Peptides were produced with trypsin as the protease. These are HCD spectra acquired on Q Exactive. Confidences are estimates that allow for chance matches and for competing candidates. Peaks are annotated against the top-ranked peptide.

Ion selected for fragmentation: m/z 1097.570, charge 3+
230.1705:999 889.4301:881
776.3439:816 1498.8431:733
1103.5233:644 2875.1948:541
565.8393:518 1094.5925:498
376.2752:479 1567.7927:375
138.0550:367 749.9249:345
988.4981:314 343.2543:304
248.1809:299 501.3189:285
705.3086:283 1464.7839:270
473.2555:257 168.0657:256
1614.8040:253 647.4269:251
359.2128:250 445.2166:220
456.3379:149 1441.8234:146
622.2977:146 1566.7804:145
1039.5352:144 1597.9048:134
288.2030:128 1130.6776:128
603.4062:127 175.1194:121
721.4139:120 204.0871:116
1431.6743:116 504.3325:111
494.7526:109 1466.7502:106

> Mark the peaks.
376.2752 y1; 504.3325 y2; 501.3189 y6^2; 1130.6776 y7; 565.8393 y7^2; 1441.8234 y10; 721.4139 y10^2; 1498.8431 y11; 749.9249 y11^2; 1597.9048 y12; 1094.5925 y18^2; 1466.7502 y25^2; 359.2128 b1; 705.3086 b4; 776.3439 b5; 889.4301 b6; 988.4981 b7; 1103.5233 b8; 1431.6743 b12-H2O; 230.1705 whole tag

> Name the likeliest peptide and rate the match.
#1 (+229.16)-EGC(+57.02)EAIVDTGTSLMVGPVDEVRELQK(+229.16) - very high